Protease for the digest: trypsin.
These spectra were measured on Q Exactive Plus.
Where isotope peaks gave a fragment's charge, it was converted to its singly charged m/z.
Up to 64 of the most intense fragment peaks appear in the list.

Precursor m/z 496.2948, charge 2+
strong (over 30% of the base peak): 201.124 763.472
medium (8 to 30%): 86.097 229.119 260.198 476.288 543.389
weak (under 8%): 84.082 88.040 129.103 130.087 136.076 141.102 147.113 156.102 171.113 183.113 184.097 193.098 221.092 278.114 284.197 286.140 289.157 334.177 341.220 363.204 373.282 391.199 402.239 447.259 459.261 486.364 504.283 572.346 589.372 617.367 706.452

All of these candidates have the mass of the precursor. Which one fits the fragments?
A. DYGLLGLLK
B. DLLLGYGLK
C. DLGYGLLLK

Result: C, DLGYGLLLK. Compare the matched b and y ions: 4 for A, 4 for B and 9 for C.

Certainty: very high
Annotation: 84.082 [immonium K-17], 86.097 [immonium L/I], 88.040 [a1], 129.103 [y1-18], 130.087 [y1-17], 136.076 [immonium Y], 147.113 [y1], 171.113 [internal-LG], 193.098 [internal-GY-28], 201.124 [a2], 221.092 [internal-GY], 229.119 [b2], 260.198 [y2], 278.114 [internal-GYG], 284.197 [internal-GLL], 286.140 [b3], 334.177 [internal-LGY], 373.282 [y3], 391.199 [internal-LGYG], 447.259 [internal-YGLL], 486.364 [y4], 543.389 [y5], 706.452 [y6], 763.472 [y7]